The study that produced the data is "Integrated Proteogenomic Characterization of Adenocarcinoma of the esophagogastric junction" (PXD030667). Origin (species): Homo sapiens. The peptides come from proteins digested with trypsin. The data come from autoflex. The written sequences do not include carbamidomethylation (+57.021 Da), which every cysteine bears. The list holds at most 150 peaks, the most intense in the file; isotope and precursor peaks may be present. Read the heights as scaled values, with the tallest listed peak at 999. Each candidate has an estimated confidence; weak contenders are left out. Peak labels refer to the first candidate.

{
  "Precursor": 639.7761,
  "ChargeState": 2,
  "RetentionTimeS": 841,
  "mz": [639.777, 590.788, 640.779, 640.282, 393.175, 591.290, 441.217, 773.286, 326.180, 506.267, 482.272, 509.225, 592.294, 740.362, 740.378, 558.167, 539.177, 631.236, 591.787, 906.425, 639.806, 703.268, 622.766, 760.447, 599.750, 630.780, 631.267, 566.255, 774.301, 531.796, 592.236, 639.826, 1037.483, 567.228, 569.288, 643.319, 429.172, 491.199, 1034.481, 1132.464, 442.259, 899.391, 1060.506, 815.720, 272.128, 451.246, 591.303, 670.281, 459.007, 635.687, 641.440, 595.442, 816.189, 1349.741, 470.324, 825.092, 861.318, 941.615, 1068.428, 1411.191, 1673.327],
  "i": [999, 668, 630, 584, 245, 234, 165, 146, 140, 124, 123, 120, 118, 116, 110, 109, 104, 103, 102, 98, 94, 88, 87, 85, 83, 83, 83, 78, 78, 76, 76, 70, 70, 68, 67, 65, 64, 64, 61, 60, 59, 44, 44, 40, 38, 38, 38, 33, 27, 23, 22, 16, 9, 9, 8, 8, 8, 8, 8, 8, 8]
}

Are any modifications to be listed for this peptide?
Yes. To report: phosphorylation on S3.

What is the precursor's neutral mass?
Taking the proton mass 1.00728 off the m/z and then multiplying by 2 gives 1277.538 Da.

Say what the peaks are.
326.180 is b3-H3PO4 | 393.175 is y3 | 441.217 is b4-H3PO4 | 506.267 is y4 | 539.177 is b4 | 567.228 is y9-NH3++ | 590.788 is precursor-H3PO4++ | 591.290 is precursor-H3PO4++ iso1 | 591.787 is precursor-H3PO4++ iso2 | 592.294 is precursor-H3PO4++ iso3 | 630.780 is precursor-H2O++ | 631.267 is precursor-NH3++ | 639.777 is precursor++ | 640.282 is precursor++ iso1 | 640.779 is precursor++ iso2 | 643.319 is y5 | 740.378 is y6 | 773.286 is b6 | 1034.481 is b9-H3PO4 | 1132.464 is b9

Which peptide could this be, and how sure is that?
KQS(+79.97)DPHLMDK, secure, 99%

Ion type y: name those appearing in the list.
y3, y4, y5 and y6.

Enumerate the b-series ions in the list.
b4, b6 and b9.

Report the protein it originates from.
Electroneutral sodium bicarbonate exchanger 1 (SLC4A8, Q2Y0W8), residues 244 to 253.